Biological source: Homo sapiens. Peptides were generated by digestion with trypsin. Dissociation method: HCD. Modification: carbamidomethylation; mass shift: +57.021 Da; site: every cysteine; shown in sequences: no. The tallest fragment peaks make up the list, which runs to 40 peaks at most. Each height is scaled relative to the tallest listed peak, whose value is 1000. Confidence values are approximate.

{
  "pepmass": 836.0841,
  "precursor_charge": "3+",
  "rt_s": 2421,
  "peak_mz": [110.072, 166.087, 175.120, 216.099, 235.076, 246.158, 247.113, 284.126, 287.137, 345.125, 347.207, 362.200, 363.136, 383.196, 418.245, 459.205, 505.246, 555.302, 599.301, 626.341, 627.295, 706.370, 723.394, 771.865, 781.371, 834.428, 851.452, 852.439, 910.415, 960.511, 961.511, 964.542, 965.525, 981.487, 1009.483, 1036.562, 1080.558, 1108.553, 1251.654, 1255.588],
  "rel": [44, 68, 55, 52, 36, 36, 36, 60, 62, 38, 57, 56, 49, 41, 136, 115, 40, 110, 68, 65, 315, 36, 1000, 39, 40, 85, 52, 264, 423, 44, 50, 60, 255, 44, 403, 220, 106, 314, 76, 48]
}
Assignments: 110.072: immonium H | 175.120: y1 | 246.158: y2 | 284.126: internal-PGE | 287.137: internal-SQA | 347.207: y3 | 362.200: y7²⁺ | 383.196: internal-PGEV | 418.245: y4 | 555.302: y5 | 626.341: y6 | 706.370: y7-NH3 | 723.394: y7 | 771.865: b14²⁺ | 834.428: y8-NH3 | 851.452: y8 | 964.542: y9
Possible identities:
* [Carbamyl]-M[Oxidation]ERPAPGEVVMSQAIQPAHATAR (confidence 50%)
* [Carbamyl]-MERPAPGEVVM[Oxidation]SQAIQPAHATAR (confidence 40%)
Protein: Acetyl-coenzyme A thioesterase (ACOT12, Q8WYK0) | Protein positions: 1-23